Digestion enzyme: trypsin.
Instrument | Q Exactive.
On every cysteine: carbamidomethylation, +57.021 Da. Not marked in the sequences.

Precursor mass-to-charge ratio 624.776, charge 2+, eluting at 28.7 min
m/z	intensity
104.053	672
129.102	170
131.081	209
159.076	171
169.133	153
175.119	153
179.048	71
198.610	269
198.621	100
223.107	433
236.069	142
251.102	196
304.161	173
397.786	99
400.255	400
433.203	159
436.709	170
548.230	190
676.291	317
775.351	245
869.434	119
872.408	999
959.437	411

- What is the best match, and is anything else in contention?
  SAMSPVQDEER
Confidence: 0.99

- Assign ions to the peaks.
  175.119 -> y1 +R; 304.161 -> y2 +E; 433.203 -> y3 +E; 548.230 -> y4 +D; 676.291 -> y5 +Q; 775.351 -> y6 +V; 872.408 -> y7 +P; 436.709 -> y7^2; 959.437 -> y8 +S; 159.076 -> b2 +SA; 131.081 -> a2; 104.053 -> imm(M)

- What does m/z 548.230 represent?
  Ion y4 is the peak at m/z 548.230: the last 4 residues (DEER), charge 1+.